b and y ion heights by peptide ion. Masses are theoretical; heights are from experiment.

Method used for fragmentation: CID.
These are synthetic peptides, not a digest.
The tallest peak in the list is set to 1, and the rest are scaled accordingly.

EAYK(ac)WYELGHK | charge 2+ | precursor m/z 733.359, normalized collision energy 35
284.172 <0.03> <y2>;
341.193 <0.11> <y3>;
364.150 <0.02> <b3>;
454.277 <0.18> <y4>;
534.256 <0.09> <b4>;
551.788 <0.14> <y8^2>;
583.320 <0.21> <y5>;
591.777 <0.01> <b9^2>;
633.319 <0.54> <y9^2>;
660.306 <0.02> <b10^2>;
668.838 <0.12> <y10^2>;
720.335 <0.09> <b5>;
746.383 <0.50> <y6>;
883.398 <0.06> <b6>;
932.462 <1.00> <y7>;
1012.441 <0.09> <b7>;
1102.568 <0.20> <y8>;
1125.525 <0.07> <b8>;
1182.547 <0.03> <b9>;
1265.631 <0.05> <y9>;
1319.605 <0.10> <b10>

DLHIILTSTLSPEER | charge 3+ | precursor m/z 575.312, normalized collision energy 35
265.632 <0.09> <y4^2>;
309.148 <0.06> <y5^2>;
366.177 <0.04> <b3>;
403.742 <0.02> <b7^2>;
416.214 <0.02> <y7^2>;
433.204 <0.02> <y3>;
447.258 <0.02> <b8^2>;
459.730 <0.04> <y8^2>;
479.261 <0.06> <b4>;
497.782 <0.13> <b9^2>;
530.257 <0.49> <y4>;
554.324 <0.66> <b10^2>;
597.840 <0.57> <b11^2>;
617.289 <1.00> <y5>;
705.429 <0.04> <b6>;
730.373 <0.17> <y6>;
806.477 <0.06> <b7>;
831.421 <0.02> <y7>;
994.557 <0.06> <b9>

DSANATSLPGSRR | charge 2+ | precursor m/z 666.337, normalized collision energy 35
459.183 <0.01> <b5>;
472.767 <0.02> <y9^2>;
529.789 <0.01> <y10^2>;
565.307 <0.01> <y11^2>;
572.326 <0.05> <y5>;
608.823 <1.00> <y12^2>;
772.442 <0.01> <y7>;
857.400 <0.02> <b9>;
1157.555 <0.02> <b12>

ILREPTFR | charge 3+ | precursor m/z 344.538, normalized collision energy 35
227.175 <0.11> <b2>;
256.663 <0.08> <b4^2>;
260.648 <0.08> <y4^2>;
305.190 <0.05> <b5^2>;
322.187 <0.11> <y2>;
355.713 <0.06> <b6^2>;
403.219 <0.67> <y6^2>;
423.235 <0.05> <y3>;
459.761 <1.00> <y7^2>;
512.319 <0.05> <b4>;
520.288 <0.05> <y4>